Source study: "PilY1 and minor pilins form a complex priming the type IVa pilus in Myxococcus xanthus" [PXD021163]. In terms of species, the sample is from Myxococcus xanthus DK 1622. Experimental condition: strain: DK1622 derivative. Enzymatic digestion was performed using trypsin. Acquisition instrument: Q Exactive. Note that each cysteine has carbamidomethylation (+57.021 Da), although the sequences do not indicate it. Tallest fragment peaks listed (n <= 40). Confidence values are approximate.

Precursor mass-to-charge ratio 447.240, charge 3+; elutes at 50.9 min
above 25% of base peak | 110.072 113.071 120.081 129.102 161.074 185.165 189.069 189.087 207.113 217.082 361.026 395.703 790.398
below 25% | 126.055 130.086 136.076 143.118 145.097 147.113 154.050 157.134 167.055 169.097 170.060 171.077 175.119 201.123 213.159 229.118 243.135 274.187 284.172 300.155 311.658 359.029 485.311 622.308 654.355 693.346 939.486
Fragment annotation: y1 = 147.11, y2 = 284.17, y3(2+) = 207.11, y5 = 654.36, y8 = 939.49, b2 = 189.07, y1-H2O = 129.10, y1-NH3 = 130.09, a2 = 161.07, LDA internal = 300.16, imm(H) = 110.07
Putative peptide: GMVLDAVQLEHK [very strong]
Modified residues: none; Molecular formula: C58H98N16O18S; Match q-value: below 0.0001; Order not shown by the fragments: G1-M2, V3-L4, D5-V7, Q8-L9